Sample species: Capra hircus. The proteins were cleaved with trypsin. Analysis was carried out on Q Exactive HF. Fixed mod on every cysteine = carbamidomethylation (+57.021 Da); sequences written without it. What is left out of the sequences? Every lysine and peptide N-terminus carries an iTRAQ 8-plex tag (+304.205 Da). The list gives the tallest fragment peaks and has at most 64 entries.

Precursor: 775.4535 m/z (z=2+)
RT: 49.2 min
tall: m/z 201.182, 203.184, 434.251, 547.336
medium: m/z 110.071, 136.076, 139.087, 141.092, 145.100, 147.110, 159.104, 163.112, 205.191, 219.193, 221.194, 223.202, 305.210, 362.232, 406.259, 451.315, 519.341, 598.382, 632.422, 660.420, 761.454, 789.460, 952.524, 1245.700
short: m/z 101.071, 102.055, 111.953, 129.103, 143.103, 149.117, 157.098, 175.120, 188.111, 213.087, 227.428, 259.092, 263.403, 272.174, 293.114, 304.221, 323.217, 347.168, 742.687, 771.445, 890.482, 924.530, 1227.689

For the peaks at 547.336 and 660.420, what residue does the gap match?
That is a gap of 113.084, so it matches leucine or isoleucine (L/I) (residue mass 113.084).

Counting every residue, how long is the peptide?
Peptide length = 7 residues.

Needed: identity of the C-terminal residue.
Residue: lysine (K).

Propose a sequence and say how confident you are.
ELIEYFK
Assignment confidence: almost certain

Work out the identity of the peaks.
immonium E = 102.055; immonium Y = 136.076; tag ion = 305.210; a1 = 406.259; b1 = 434.251; y1 = 451.315; a2 = 519.341; b2 = 547.336; y2 = 598.382; a3 = 632.422; b3 = 660.420; y3 = 761.454; b4-18 = 771.445; b4 = 789.460; y4 = 890.482; a5 = 924.530; b5 = 952.524

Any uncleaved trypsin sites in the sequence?
None present.